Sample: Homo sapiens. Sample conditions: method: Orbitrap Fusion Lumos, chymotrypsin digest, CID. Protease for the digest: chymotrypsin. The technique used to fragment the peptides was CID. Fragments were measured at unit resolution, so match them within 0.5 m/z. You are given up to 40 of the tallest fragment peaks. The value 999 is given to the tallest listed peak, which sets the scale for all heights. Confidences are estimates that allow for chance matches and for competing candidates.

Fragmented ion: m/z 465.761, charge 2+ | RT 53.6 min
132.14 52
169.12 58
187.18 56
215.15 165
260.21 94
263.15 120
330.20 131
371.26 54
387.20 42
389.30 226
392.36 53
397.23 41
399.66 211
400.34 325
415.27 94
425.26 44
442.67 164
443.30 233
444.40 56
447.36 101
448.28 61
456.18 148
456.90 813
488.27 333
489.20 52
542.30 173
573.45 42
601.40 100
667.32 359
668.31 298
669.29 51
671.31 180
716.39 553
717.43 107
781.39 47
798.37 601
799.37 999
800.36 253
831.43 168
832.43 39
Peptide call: VDDLVEKL
How sure: 98%
Modifications: none
Formula: C41H71N9O15
Monoisotopic mass: 929.5070 Da
From protein: N-acetylglucosamine-6-sulfatase (GNS, P15586)
Position in protein: 299-306
Observed mass: 929.507 Da
Specificity: one end was not made by the enzyme
Order not fixed by the main ion series: none
Labelled peaks: [(132.14, "y1"), (187.18, "a2"), (215.15, "b2"), (260.21, "y2"), (330.20, "b3"), (371.26, "y3-H2O"), (389.30, "y3"), (400.34, "b7^2"), (415.27, "a4"), (425.26, "b4-H2O"), (443.30, "b4"), (444.40, "b4 M+1"), (456.90, "parent-H2O^2"), (488.27, "y4"), (489.20, "y4 M+1"), (542.30, "b5"), (601.40, "y5"), (671.31, "b6"), (716.39, "y6"), (717.43, "y6 M+1"), (781.39, "b7-H2O"), (799.37, "b7"), (800.36, "b7 M+1"), (831.43, "y7"), (832.43, "y7 M+1")]